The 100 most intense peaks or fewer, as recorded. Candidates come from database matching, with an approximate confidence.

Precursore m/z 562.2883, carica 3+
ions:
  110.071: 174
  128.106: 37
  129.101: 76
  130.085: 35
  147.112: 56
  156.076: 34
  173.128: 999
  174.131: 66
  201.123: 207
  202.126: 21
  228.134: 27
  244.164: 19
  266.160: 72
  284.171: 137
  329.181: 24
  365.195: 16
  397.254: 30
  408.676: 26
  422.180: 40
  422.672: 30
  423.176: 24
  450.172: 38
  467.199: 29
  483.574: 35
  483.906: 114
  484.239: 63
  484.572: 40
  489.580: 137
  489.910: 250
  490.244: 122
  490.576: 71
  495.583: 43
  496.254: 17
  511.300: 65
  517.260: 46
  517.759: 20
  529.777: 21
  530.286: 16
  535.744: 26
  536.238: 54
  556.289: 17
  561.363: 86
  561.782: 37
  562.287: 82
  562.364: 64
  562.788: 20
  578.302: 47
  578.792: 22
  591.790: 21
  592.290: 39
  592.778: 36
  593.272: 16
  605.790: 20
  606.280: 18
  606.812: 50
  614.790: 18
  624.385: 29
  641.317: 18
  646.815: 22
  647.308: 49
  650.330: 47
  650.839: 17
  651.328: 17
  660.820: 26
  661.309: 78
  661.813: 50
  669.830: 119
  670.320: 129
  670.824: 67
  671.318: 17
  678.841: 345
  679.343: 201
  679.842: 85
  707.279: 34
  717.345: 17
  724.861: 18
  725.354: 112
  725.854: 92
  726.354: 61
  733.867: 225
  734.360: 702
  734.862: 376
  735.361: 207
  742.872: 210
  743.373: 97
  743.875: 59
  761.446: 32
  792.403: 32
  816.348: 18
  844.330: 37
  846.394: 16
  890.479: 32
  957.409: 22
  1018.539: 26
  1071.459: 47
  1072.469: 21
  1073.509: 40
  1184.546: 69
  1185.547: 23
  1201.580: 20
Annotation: 110.07 = immonium H | 129.10 = y1-H2O | 130.09 = y1-NH3 | 147.11 = y1 | 173.13 = a2 | 174.13 = a2+i | 201.12 = b2 | 202.13 = b2+i | 228.13 = internal VQ | 266.16 = y2-H2O | 284.17 = y2 | 329.18 = b3 | 365.20 = internal HIN | 397.25 = y3 | 495.58 = y13^3 | 511.30 = y4 | 556.29 = parent-H2O^3 | 562.29 = parent^3 | 578.30 = y9^2 | 606.81 = y10^2 | 624.39 = y5 | 641.32 = y11-H2O^2 | 650.33 = y11^2 | 669.83 = y12-H2O^2 | 670.32 = y12-NH3^2 | 670.82 = y12-NH3^2+i | 678.84 = y12^2 | 679.34 = y12^2+i | 679.84 = y12^2+2i | 733.87 = y13-H2O^2 | 734.36 = y13-NH3^2 | 734.86 = y13-NH3^2+i | 735.36 = y13-NH3^2+2i | 742.87 = y13^2 | 743.37 = y13^2+i | 743.88 = y13^2+2i | 761.45 = y6 | 792.40 = y14^2 | 890.48 = y7 | 1018.54 = y8
Peptide call: TVQGSGHQEHINIHK
Estimated probability: 0.99
Mods: none
Calculated monoisotopic mass: 1683.8441 Da
Precursor error: -0.6 ppm
Share of listed intensity explained: 67%
Bonds covered: 14 of 14
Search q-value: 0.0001
From protein: Src substrate cortactin (CTTN, Q14247)
Protein's organism: Homo sapiens

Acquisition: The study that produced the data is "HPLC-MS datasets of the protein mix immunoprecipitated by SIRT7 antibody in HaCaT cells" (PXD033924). Sample organism: Homo sapiens. Experimental condition: strain: HaCaT; material: keratinocyte cell lysate; medium: DMEM with 10% fetal bovine serum. Digestion protease: trypsin. Mass spectrometer Orbitrap Fusion, fragmentation HCD.